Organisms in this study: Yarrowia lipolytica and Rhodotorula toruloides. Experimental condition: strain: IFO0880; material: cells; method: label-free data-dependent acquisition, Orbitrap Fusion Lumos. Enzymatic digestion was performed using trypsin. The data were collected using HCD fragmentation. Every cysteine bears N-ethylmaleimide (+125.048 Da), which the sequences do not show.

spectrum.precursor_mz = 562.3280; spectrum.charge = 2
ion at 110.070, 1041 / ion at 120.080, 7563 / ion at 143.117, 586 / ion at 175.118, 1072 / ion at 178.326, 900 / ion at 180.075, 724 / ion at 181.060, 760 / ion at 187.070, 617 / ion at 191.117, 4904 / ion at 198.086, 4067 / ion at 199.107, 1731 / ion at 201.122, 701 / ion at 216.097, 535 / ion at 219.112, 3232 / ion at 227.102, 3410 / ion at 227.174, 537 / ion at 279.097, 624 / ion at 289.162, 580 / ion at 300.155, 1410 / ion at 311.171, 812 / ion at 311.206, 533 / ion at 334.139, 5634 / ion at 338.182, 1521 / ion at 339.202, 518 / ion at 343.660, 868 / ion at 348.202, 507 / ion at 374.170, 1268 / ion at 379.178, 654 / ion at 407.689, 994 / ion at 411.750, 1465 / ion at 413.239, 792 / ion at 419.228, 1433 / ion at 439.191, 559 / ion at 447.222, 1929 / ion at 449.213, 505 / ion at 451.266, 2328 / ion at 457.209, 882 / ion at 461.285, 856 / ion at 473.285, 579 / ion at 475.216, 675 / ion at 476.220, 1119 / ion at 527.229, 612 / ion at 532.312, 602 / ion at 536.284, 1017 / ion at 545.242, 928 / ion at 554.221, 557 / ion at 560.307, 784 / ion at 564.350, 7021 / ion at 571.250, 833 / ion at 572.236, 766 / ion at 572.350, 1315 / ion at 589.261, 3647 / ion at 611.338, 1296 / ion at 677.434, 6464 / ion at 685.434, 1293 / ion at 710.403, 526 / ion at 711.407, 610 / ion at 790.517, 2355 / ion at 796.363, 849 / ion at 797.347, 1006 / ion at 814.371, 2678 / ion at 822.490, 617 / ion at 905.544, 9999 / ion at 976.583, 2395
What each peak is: {"120.080": "Imm-F", "175.118": "y1", "187.070": "int AD", "191.117": "a2", "219.112": "b2", "227.174": "int LI", "300.155": "int ADL", "334.139": "b3", "338.182": "y2", "413.239": "int ADLI", "419.228": "a4", "447.222": "b4", "451.266": "y3", "532.312": "a5", "560.307": "b5", "564.350": "y4", "677.434": "y5", "790.517": "y6", "905.544": "y7", "976.583": "y8"}
Best candidate: FADLILLYR (prob. 0.99)
PTMs: none; Calculated mass: 1122.6437 Da; Explained intensity: 57%; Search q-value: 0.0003; Precursor neutral mass: 1122.641 Da